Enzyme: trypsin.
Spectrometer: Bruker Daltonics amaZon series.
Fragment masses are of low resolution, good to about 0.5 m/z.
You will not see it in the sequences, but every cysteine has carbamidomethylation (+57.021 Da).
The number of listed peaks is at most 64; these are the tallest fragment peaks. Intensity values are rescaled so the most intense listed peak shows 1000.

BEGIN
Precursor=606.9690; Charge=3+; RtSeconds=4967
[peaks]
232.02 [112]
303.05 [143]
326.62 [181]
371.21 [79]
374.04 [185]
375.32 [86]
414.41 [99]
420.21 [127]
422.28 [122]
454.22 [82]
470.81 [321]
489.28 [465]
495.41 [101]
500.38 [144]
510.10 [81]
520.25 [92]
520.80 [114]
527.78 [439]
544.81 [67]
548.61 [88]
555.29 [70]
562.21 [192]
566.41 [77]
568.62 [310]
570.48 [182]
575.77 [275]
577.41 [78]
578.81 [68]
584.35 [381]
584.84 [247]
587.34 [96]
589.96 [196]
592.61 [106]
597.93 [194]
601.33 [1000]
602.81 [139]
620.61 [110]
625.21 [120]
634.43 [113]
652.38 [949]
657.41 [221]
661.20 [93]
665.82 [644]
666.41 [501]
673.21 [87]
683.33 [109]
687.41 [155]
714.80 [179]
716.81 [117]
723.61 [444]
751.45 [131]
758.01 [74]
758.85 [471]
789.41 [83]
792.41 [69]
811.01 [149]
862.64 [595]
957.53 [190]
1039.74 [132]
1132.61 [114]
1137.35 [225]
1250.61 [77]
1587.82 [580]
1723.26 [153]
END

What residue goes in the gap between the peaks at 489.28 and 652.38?
Spacing 163.10 -> tyrosine (Y), residue mass 163.06.

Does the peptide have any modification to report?
No, none to report.

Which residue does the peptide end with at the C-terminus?
Arginine, written R.

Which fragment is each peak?
489.28 is y5+, 652.38 is y6+, 326.62 is y6++, 862.64 is y8+, 568.62 is y10++, 625.21 is y11++, 661.20 is y12++, 789.41 is y14++, 371.21 is b3+, 570.48 is b5+, 683.33 is b6+, 422.28 is b7++, 957.53 is b8+, 527.78 is b9++, 584.35 is b10++, 665.82 is b11++, 723.61 is b12++, 758.85 is b13++, 1587.82 is b14+, 634.43 is y6-H2O+, 601.33 is precursor-H2O+++

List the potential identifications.
KLEQAICNPLYDAAGR
Est. probability: 99%

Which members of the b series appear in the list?
b3, b5, b6, b7, b8, b9, b10, b11, b12, b13 and b14.